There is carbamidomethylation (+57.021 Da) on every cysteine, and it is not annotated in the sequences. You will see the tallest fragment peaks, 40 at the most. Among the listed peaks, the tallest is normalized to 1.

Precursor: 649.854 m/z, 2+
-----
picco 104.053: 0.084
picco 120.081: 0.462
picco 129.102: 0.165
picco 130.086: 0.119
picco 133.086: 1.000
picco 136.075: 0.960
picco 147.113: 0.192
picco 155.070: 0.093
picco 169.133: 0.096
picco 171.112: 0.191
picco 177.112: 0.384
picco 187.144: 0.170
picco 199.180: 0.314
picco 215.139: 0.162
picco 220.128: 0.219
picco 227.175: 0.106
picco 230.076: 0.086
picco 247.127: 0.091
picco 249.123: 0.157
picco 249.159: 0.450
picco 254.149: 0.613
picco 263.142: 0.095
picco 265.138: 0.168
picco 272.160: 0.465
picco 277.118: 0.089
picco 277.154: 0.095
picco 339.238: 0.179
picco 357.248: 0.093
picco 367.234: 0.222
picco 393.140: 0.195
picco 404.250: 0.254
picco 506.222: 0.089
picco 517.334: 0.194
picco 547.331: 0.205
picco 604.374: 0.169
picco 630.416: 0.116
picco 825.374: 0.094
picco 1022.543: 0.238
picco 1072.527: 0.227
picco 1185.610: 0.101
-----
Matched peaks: imm. Y = 136.075; a2 = 249.159; y4 = 404.250; y9 = 1022.543; YDN internal = 393.140; y5 = 517.334; y1 = 147.113; y1-H2O = 129.102; y1-NH3 = 130.086; y6 = 630.416; y10 = 1185.610; b2 = 277.154; b4 = 506.222
Best candidate: LYDNYIISGLK (high, 99%)
Modified residues: none | Monoisotopic mass: 1297.6918 Da | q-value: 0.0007 | Measured neutral mass: 1297.693 Da | Order taken from the database: D3-N4, S8-L10

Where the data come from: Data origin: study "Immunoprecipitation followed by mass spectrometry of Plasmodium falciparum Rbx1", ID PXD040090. Sample from Plasmodium falciparum 3D7. Sample conditions: treatment: Myc-Trap immunoprecipitation; extract: anti-Myc immunoprecipitate eluate. Proteins were subjected to digestion with trypsin. Instrument and fragmentation method: Q Exactive HF, HCD.